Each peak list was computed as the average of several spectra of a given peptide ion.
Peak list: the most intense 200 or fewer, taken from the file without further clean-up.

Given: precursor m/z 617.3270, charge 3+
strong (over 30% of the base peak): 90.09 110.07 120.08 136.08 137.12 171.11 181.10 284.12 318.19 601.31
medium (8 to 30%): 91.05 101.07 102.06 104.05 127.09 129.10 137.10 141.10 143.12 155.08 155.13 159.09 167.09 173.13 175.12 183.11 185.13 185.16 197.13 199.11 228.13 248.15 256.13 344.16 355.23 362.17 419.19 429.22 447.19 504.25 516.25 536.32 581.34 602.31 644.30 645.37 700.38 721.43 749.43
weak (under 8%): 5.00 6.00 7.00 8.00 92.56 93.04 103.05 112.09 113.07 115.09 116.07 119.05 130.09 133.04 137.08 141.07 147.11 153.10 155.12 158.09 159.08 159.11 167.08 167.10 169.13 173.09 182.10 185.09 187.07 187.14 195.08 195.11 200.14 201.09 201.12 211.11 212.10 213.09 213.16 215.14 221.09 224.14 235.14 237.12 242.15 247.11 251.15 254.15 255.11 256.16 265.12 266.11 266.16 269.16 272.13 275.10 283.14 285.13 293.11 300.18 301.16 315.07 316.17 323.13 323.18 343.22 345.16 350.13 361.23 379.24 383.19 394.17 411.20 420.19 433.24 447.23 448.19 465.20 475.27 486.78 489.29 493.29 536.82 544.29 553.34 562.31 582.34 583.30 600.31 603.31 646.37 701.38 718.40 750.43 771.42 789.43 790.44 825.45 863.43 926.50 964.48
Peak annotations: a1 (102.06); imm. Y (136.08); imm. Y isotope (137.08); y1-H2O (137.12); y1 (155.13); b2-H2O (248.15); internal VPG (254.15); internal PGE-H2O (266.11); b2 (266.16); internal NPA (283.14); internal PGE (284.12); internal PGE isotope (285.13); y2-H2O (300.18); y5++ (301.16); y2 (318.19); internal PTY-H2O (344.16); internal PTY-H2O isotope (345.16); internal GEY (350.13); b3-H2O (361.23); internal PTY (362.17); b3 (379.24); internal VPGE (383.19); y3-H2O (429.22); internal PGEY (447.19); y3 (447.23); internal PGEY isotope (448.19); b4-H2O (475.27); b4 (493.29); y4 (504.25); y5-H2O (583.30); y5 (601.31); y5 isotope (602.31); y5 2nd isotope (603.31); y6 (700.38); y6 isotope (701.38); b7 (718.40); b8-H2O (771.42); b8 (789.43); b8 isotope (790.44); y7 (863.43); y8 (964.48)
Leading candidate: EK(+8.01)INPAGAPTYVPGEYK(+8.01)
Confidence: 0.99
Mods: a heavy SILAC label on K2 and a heavy SILAC label on K17
Calculated mass: 1848.9593 Da
From protein: Trigger factor (tig, P0A850)
Residues: 82-98
Order taken from the database: E1-K2, P5-G7

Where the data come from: Source organism: Escherichia coli. Fragmentation method: HCD.